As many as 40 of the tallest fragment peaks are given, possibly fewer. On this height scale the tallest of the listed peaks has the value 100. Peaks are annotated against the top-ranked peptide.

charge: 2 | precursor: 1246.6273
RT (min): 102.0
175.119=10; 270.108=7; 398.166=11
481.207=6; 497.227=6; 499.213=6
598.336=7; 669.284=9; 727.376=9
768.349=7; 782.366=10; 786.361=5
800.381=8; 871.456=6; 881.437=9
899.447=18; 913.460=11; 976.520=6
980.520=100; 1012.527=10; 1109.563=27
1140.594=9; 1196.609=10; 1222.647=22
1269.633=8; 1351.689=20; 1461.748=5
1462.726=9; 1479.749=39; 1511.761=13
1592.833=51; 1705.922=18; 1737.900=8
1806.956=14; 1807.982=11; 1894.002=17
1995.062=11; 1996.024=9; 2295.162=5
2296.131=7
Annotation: 175.119 y1 | 270.108 int(PGD) | 398.166 int(PGDQ) | 499.213 int(PGDQT) | 598.336 y4 | 727.376 y5 | 768.349 b8-H2O | 786.361 b8 | 871.456 a9 | 881.437 b9-H2O | 899.447 b9 | 980.520 y8 | 1012.527 b10 | 1109.563 y9 | 1140.594 b11 | 1196.609 y21 2+ | 1222.647 y10 | 1269.633 b12 | 1351.689 y11 | 1461.748 y12-H2O | 1462.726 y12-NH3 | 1479.749 y12 | 1511.761 b14 | 1592.833 y13 | 1705.922 y14 | 1806.956 y15 | 1894.002 y16 | 1995.062 y17 | 2295.162 y20
Peptide matches:
1. VPGDQTSTIIQELEPGVEYFIR at M+1 0.90
Intensity explained: 84%; Protein match: Tenascin (TNC, P24821); Location: 670-691; Observed mass: 2491.240 Da (M+1 peak)

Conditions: Origin (species): Homo sapiens. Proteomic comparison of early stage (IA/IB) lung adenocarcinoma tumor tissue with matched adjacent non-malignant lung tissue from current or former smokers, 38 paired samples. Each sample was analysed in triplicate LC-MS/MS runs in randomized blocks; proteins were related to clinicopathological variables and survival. Protease: trypsin. The spectra were recorded with HCD fragmentation.